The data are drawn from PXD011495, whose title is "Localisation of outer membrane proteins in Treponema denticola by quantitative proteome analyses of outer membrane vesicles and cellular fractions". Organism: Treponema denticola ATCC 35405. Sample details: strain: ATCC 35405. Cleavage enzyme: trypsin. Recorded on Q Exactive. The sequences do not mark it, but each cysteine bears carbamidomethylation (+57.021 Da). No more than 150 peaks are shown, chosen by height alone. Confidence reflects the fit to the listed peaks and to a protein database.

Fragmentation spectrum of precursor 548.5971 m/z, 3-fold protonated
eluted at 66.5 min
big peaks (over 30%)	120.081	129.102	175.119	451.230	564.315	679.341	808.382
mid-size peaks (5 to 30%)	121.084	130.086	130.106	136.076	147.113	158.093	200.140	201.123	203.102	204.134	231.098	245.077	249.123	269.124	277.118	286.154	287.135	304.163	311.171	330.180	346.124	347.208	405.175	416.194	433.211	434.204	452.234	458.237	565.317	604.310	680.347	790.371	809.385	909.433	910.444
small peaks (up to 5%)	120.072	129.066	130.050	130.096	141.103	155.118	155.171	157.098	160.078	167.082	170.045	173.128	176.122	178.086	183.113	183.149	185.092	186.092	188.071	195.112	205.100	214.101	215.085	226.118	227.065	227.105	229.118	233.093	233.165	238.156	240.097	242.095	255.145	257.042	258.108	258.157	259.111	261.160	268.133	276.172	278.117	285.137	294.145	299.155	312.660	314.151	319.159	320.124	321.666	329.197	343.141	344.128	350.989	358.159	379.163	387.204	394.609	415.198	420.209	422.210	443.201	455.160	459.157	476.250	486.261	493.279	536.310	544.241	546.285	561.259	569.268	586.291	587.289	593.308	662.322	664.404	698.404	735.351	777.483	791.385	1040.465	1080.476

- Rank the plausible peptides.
  AKFEQMTEDLFER (0.99)

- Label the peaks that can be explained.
  120.081 is immonium F | 121.084 is immonium F isotope | 158.093 is y1-NH3 | 175.119 is y1 | 176.122 is y1 isotope | 183.113 is b2-NH3 | 200.140 is b2 | 201.123 is internal-DL-CO | 203.102 is internal-TE-CO | 226.118 is y3^2 | 227.065 is internal-ED-H2O | 229.118 is internal-DL | 231.098 is internal-TE | 233.165 is internal-LF-CO | 240.097 is internal-EQ-H2O | 245.077 is internal-ED | 249.123 is internal-FE-CO | 258.108 is internal-EQ | 261.160 is internal-LF | 276.172 is internal-KF | 277.118 is internal-FE | 286.154 is y2-H2O | 287.135 is y2-NH3 | 294.145 is b5-NH3^2 | 304.163 is y2 | 329.197 is b3-H2O | 330.180 is b3-NH3 | 346.124 is internal-TED | 347.208 is b3 | 358.159 is internal-EDL | 405.175 is internal-FEQ | 434.204 is y3-NH3 | 451.230 is y3 | 452.234 is y3 isotope | 458.237 is b4-H2O | 476.250 is b4 | 564.315 is y4 | 565.317 is y4 isotope | 604.310 is b5 | 679.341 is y5 | 680.347 is y5 isotope | 735.351 is b6 | 790.371 is y6-H2O | 808.382 is y6 | 809.385 is y6 isotope | 909.433 is y7 | 910.444 is y7 isotope | 1040.465 is y8 | 1080.476 is b9

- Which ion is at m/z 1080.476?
  m/z 1080.476 is due to b9, that is, the first 9 residues (AKFEQMTED), charge 1+.

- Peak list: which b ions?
  b2, b3, b4, b5, b6 and b9.

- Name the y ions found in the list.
  y1, y2, y3, y4, y5, y6, y7 and y8.